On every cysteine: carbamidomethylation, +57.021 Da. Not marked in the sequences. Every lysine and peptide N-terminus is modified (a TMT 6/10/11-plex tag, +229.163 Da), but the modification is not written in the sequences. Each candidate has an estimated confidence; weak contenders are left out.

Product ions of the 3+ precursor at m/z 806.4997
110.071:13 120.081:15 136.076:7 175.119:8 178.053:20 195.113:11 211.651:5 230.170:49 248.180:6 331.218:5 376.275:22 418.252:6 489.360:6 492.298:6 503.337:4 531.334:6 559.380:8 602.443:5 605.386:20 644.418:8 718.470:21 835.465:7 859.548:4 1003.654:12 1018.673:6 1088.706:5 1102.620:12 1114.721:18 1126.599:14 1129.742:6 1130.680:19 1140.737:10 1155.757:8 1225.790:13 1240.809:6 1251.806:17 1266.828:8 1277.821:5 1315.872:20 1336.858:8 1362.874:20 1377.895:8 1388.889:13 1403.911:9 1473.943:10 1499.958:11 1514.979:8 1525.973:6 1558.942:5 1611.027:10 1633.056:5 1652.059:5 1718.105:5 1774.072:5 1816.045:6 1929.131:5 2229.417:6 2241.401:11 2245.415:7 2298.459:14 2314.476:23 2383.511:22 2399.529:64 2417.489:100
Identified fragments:
mz,ion
376.275,y1+
489.360,y2+
602.443,y3+
859.548,y5+
1315.872,y7+
1774.072,y11+
331.218,b1+
418.252,b2+
531.334,b3+
644.418,b4+
1102.620,b8+
1558.942,b10+
1816.045,b12+
1929.131,b13+
503.337,a3+
2417.489,precursor+
230.170,intact tag
Peptide: TSLLTLEDVKQELIK
Reliability: probable, 90%
PTMs: only the fixed ones; Elemental formula: C101[13C]12H196N21[15N]3O32; Monoisotopic mass: 2416.4761 Da; Mass error: +0.5 ppm; Explained intensity: 32%; Backbone bonds with an ion: 9 of 14; Protein match: ATP-dependent RNA helicase DHX29 (DHX29, Q7Z478); Organism: Homo sapiens; Neutral mass: 2416.477 Da

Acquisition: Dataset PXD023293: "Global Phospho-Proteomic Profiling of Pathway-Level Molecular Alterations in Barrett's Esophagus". The sample analysed here came from Homo sapiens. Conditions of this sample: material: esophageal biopsy; multiplexed: Barrett's esophagus, paired adjacent normal and non-Barrett's control biopsies. The proteins underwent trypsin digestion. Data were collected on Q Exactive HF-X. Multiply charged fragments may be listed at their singly charged m/z, since the data were charge-deconvoluted.